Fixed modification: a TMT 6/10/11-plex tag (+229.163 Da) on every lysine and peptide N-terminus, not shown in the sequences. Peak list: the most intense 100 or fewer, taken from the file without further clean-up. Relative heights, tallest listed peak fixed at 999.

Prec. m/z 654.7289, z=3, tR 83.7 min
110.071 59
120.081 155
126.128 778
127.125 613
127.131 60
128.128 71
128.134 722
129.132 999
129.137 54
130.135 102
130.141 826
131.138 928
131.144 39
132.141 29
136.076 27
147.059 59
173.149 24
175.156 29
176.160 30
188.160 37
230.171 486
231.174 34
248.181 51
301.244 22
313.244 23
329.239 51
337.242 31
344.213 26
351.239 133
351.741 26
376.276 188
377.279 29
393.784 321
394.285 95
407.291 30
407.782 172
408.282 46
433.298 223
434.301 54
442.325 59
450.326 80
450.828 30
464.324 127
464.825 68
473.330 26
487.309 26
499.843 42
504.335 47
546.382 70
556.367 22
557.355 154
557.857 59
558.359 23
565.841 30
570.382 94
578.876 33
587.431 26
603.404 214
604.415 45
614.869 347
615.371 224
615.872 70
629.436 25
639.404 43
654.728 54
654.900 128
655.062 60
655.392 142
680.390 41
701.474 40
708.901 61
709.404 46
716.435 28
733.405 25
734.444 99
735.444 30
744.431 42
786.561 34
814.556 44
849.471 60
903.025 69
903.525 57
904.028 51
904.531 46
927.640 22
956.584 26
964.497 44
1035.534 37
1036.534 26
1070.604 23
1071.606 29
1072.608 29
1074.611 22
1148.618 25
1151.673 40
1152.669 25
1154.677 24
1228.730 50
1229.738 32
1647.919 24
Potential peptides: {"KGGILADDMGLGK": "99%"}
Modifications: only the fixed ones | Formula: C78[13C]12H155N18[15N]3O24S | Precursor error: +3.1 ppm | Matched intensity: 78% | Backbone bonds with an ion: 11 of 12 | Taxon: Homo sapiens | Stretches of unproven order: none
Assigned peaks: {"376.28": "y1 +K", "433.30": "y2 +G", "546.38": "y3 +L", "603.40": "y4 +G", "734.44": "y5 +M", "849.47": "y6 +D", "964.50": "y7 +D", "1035.53": "y8 +A", "1148.62": "y9 +L", "587.43": "b1 +K", "701.47": "b3 +GG", "351.24": "b3^2", "814.56": "b4 +I", "407.78": "b4^2", "927.64": "b5 +L", "464.32": "b5^2", "499.84": "b6^2 +A", "557.36": "b7^2 +D", "1228.73": "b8 +D", "614.87": "b8^2", "680.39": "b9^2 +M", "708.90": "b10^2 +G", "786.56": "a4", "654.73": "p^3", "230.17": "intact tag", "126.13": "tag reporter", "127.13": "tag reporter", "127.13": "tag reporter", "128.13": "tag reporter", "128.13": "tag reporter", "129.13": "tag reporter", "129.14": "tag reporter", "130.14": "tag reporter", "130.14": "tag reporter", "131.14": "tag reporter", "131.14": "tag reporter", "132.14": "tag reporter isotope", "231.17": "intact tag isotope", "351.74": "b3^2 isotope", "377.28": "y1 isotope", "408.28": "b4^2 isotope", "434.30": "y2 isotope", "464.83": "b5^2 isotope", "557.86": "b7^2 isotope", "558.36": "b7^2 2nd isotope", "615.37": "b8^2 isotope", "615.87": "b8^2 2nd isotope", "655.06": "p^3 isotope", "709.40": "b10^2 isotope", "735.44": "y5 isotope", "1036.53": "y8 isotope", "1229.74": "b8 isotope"}

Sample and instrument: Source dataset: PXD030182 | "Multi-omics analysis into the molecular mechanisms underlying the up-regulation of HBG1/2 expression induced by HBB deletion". Sample: Homo sapiens. The study asks how homozygous knockout of HBB in the human erythroid progenitor cell line HUDEP2 leads to up-regulation of HBG1/2 (fetal globin). Wild-type and HBB-knockout cells (three biological replicates each) were compared by ATAC-seq, RNA-seq, TMT-labelled proteomics and TiO2-enriched phosphoproteomics. Sample conditions: strain: HUDEP2; material: cells; mixed conditions: wild type and HBB knockout. The protease used was trypsin. The instrument was LTQ Orbitrap, and the fragmentation method was HCD.